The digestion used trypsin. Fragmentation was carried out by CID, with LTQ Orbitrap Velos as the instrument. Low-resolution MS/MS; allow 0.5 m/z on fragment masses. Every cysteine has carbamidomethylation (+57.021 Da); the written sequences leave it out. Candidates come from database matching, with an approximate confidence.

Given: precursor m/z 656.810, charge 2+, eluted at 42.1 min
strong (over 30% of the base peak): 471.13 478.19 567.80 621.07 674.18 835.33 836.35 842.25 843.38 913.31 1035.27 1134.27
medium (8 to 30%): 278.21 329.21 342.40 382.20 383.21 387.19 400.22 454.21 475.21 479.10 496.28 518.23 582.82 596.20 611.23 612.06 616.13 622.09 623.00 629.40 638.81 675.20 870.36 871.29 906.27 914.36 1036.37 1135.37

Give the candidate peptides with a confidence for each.
QAEAAPAPVAEVC
Estimated probability: 99%

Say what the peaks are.
y(2): 278.21
b(3): 329.21
b(4)-H2O: 382.20
b(4)-NH3: 383.21
b(4): 400.22
b(5)-NH3: 454.21
b(5): 471.13
y(4): 478.19
y(4)+i: 479.10
a(7): 611.23
y(6): 674.18
y(6)+i: 675.20
b(9): 835.33
b(9)+i: 836.35
y(8): 842.25
y(8)+i: 843.38
b(10): 906.27
y(9): 913.31
y(9)+i: 914.36
b(11): 1035.27
b(11)+i: 1036.37
b(12): 1134.27
b(12)+i: 1135.37

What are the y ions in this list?
y2, y4, y6, y8 and y9.

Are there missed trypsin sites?
There are none.

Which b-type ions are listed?
b3, b4, b5, b9, b10, b11 and b12.